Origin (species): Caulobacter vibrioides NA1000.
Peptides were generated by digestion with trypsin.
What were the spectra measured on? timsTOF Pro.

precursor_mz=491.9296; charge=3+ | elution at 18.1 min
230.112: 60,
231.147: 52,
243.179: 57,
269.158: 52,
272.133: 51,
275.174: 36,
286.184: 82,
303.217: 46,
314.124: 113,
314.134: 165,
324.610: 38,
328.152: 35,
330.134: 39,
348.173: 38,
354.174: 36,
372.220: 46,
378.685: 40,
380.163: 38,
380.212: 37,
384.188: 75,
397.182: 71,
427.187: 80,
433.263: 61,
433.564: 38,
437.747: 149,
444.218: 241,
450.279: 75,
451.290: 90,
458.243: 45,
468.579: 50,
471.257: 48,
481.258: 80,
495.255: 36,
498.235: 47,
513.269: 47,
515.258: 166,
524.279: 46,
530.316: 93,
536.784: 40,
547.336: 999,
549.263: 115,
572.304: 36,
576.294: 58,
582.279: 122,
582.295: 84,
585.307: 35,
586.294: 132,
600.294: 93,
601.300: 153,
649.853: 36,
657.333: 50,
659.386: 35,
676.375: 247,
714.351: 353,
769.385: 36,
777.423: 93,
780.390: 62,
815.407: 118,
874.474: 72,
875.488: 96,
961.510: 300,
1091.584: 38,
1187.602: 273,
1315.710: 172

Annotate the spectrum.
303.217,y2
450.279,y3
547.336,y4
676.375,y5
777.423,y6
874.474,y7
437.747,y7++
961.510,y8
481.258,y8++
1187.602,y10
1315.710,y11
513.269,b5
600.294,b6
586.294,b11++
286.184,y2-NH3
433.263,y3-NH3
530.316,y4-NH3
380.212,y6-H2O++
536.784,y9-H2O++
585.307,y10-H2O++
649.853,y11-NH3++
269.158,b3-H2O
495.255,b5-H2O
582.295,b6-H2O
780.390,b8-H2O
572.304,a6
314.134,int(PES)
328.152,int(PTE)

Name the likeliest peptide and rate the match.
ASKPESPTEPFKR - 0.99

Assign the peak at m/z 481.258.
At m/z 481.258: y8++, corresponding to the last 8 residues (SPTEPFKR), charge 2+.

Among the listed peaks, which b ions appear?
b5, b6 and b11.

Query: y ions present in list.
y2, y3, y4, y5, y6, y7, y8, y10 and y11.

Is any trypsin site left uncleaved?
Cleavage was missed after K12, for a total of 1.